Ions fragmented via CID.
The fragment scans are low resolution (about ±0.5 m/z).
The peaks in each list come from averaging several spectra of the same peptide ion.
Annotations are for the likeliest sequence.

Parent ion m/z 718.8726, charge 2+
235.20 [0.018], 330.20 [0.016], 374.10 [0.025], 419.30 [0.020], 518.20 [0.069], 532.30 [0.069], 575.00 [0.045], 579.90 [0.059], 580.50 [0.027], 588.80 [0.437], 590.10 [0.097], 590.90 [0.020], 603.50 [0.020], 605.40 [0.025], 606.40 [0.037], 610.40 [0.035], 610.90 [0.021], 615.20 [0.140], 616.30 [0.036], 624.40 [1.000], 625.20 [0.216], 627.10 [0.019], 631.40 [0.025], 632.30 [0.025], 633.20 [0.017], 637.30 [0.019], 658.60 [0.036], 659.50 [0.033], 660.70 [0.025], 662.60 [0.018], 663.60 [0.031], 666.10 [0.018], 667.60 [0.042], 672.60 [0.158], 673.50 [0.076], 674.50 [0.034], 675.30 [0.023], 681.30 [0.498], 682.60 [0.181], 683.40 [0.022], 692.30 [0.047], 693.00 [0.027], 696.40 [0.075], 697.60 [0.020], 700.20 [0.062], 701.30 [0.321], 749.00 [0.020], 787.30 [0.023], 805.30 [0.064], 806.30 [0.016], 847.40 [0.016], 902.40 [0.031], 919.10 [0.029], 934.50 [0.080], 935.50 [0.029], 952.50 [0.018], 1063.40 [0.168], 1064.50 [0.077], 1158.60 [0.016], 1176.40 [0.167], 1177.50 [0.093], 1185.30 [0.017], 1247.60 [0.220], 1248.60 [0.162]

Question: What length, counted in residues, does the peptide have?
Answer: A total of 14 residues.

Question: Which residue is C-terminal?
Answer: That is glycine (G).

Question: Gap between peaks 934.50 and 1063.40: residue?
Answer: The interval measures 128.90 and matches glutamate (E), residue mass 129.04.

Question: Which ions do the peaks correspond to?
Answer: 374.10 [y4] | 518.20 [b5] | 692.30 [b7 +SS] | 805.30 [b8 +L] | 934.50 [b9 +E] | 1063.40 [b10 +E] | 1176.40 [b11 +L] | 588.80 [b11^2] | 1247.60 [b12 +A] | 624.40 [b12^2] | 681.30 [b13^2 +N] | 615.20 [y6-17] | 902.40 [y9-17] | 787.30 [b8-18] | 616.30 [y6-17+i] | 806.30 [b8+i] | 935.50 [b9+i] | 1064.50 [b10+i] | 1177.50 [b11+i] | 1248.60 [b12+i]

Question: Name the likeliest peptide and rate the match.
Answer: HPLAVSSLEELANG [0.99]